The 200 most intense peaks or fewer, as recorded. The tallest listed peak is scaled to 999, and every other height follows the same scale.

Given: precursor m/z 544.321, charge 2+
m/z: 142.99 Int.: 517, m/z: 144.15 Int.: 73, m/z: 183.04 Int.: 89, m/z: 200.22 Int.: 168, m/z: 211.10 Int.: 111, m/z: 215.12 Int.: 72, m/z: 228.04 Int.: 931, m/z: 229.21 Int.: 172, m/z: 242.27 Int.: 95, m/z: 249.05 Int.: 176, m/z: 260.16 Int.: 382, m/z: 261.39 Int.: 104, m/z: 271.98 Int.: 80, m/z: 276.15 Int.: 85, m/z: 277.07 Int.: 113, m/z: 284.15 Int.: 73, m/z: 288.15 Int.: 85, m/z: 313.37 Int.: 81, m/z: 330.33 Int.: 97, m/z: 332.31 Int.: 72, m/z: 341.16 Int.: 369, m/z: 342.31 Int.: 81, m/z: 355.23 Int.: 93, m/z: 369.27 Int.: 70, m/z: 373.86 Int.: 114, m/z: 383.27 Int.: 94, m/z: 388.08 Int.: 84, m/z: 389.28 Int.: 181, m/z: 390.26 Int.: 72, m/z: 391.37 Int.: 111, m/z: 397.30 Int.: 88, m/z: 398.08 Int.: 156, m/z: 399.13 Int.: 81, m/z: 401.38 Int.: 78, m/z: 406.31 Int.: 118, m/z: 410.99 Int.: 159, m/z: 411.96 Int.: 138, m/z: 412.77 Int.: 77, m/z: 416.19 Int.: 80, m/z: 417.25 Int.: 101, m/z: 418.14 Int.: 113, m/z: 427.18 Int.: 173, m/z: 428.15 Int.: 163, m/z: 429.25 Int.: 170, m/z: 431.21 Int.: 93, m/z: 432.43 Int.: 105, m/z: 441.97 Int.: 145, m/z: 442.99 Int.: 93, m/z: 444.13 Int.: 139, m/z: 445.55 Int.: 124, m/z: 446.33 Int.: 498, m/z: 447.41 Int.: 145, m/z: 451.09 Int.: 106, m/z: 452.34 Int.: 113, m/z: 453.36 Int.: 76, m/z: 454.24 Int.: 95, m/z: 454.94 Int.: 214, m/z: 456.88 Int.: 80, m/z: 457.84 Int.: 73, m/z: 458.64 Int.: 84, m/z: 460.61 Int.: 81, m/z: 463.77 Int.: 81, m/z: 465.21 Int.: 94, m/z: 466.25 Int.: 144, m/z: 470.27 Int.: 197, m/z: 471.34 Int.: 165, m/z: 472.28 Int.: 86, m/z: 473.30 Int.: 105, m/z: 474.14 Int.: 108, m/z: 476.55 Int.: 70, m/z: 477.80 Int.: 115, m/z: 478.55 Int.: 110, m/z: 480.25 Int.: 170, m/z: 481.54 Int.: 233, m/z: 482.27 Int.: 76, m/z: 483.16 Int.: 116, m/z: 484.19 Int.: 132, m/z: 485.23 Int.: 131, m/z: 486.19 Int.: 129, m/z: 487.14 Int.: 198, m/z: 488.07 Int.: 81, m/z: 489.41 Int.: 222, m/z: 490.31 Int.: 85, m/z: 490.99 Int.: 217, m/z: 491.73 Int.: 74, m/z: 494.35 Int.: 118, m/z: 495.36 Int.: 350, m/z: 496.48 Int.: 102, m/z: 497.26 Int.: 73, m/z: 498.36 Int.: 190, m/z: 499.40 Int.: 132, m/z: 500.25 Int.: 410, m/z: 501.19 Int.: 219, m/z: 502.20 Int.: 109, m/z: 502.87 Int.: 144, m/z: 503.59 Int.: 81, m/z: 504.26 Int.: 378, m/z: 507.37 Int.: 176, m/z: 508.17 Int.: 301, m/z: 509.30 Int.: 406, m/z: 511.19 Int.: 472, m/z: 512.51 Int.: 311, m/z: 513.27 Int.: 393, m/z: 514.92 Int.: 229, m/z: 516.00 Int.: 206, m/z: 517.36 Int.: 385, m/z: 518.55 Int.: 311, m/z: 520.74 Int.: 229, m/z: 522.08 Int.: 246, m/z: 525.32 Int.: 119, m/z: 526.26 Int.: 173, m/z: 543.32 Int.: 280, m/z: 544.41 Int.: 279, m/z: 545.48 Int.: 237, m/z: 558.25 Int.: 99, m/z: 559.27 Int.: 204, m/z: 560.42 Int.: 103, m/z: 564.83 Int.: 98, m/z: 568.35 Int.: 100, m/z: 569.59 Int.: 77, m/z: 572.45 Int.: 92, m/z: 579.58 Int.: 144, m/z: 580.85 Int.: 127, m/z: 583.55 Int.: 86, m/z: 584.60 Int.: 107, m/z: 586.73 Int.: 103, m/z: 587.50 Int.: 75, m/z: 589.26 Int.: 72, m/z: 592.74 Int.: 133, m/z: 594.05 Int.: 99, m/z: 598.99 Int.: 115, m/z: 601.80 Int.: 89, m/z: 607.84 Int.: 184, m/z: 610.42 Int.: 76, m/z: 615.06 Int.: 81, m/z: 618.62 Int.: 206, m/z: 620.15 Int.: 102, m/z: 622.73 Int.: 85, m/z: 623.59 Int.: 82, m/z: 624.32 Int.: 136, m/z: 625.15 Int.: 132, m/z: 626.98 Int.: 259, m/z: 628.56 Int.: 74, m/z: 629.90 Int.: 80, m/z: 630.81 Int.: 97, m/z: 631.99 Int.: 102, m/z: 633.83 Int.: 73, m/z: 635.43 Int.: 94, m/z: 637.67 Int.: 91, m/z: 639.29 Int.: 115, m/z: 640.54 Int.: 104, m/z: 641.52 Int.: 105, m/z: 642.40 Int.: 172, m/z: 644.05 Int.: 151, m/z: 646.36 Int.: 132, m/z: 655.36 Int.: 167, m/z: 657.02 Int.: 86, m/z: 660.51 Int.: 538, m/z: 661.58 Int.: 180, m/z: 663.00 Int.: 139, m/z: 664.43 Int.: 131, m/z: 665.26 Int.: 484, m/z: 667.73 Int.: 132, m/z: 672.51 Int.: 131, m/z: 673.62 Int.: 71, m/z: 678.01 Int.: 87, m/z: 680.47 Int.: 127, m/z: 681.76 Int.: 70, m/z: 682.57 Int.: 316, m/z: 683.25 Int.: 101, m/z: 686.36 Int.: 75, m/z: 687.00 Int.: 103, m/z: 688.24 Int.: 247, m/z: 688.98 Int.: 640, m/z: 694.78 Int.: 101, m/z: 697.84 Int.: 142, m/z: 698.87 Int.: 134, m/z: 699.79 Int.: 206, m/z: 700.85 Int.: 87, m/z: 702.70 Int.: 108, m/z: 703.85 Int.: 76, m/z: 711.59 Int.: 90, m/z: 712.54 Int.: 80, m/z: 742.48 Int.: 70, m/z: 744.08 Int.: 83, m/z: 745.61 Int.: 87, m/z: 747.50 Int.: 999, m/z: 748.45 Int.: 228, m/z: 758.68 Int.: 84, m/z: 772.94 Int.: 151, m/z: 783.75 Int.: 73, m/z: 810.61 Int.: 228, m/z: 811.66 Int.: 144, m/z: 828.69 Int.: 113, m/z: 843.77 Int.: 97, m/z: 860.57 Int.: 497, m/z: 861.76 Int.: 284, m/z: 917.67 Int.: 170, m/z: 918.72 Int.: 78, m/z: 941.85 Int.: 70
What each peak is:
  260.16 y2
  389.28 y3
  446.33 y4
  559.27 y5
  660.51 y6
  747.50 y7
  860.57 y8
  917.67 y9
  228.04 b2
  341.16 b3
  642.40 b6
  142.99 a1
  200.22 a2
  447.41 y4 isotope
  661.58 y6 isotope
  748.45 y7 isotope
  861.76 y8 isotope
  918.72 y9 isotope
Peptide candidates:
1) (cam)-LGLSTLGELK: 85%
Modified residues: carbamidomethylation on the N-terminus
Formula: C48H86N12O16
Protein: Tumor protein D54 (TPD52L2, O43399)
Location: 81-90
Neutral mass: 1086.627 Da

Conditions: Taxonomy: Homo sapiens. Sample details: strain: 38HK (HPV38 E6/E7-transformed keratinocytes); material: nuclear protein extract; extract: tandem affinity purification (IgG then calmodulin). The protease used was trypsin. Note that the data were acquired on LTQ Orbitrap Elite with CID fragmentation. Fragment m/z values are accurate only to about 0.5.